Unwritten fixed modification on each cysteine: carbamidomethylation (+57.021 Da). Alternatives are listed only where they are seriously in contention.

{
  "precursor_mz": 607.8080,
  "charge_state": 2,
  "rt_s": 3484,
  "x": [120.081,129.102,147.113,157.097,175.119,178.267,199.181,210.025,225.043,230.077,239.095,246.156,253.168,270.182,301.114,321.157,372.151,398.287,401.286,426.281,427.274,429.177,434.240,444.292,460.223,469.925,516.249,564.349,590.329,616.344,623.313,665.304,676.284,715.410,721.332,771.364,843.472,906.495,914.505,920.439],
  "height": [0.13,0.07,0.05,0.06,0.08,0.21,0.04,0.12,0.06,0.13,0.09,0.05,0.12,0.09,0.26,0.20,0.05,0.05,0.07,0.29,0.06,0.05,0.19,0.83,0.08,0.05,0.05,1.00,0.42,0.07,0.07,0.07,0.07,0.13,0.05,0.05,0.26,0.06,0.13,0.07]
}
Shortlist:
  (carb)-GEAAGAVQELAR: high
Modified residues: carbamylation on the N-terminus
Formula: C49H83N17O19
Calculated mass: 1213.6051 Da
Precursor mass error: -3.0 ppm
Intensity explained: 21%
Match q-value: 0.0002
Protein: ProSAAS (Pcsk1n, Q9QXV0)
Position in protein: 66-77
Taxon: Mus musculus
Observed mass: 1213.601 Da
Order taken from the database: G1-E2, Q8-L10
Assignments: y1 at 175.12, y2 at 246.16, y5 at 616.34, y6 at 715.41, y8 at 843.47, y9 at 914.51, b2 at 230.08, b3 at 301.11, b4 at 372.15, b5 at 429.18

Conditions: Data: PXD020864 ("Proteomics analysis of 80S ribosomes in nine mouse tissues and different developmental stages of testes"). Sample organism: Mus musculus. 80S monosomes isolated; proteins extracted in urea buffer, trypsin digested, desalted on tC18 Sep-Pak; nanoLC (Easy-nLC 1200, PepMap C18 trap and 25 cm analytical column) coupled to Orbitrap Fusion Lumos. The sample: material: brain; time: adult; extract: 80S ribosome (monosome) proteins. Proteins were proteolysed with trypsin. Precursors were fragmented using HCD; instrument: Orbitrap Fusion Lumos.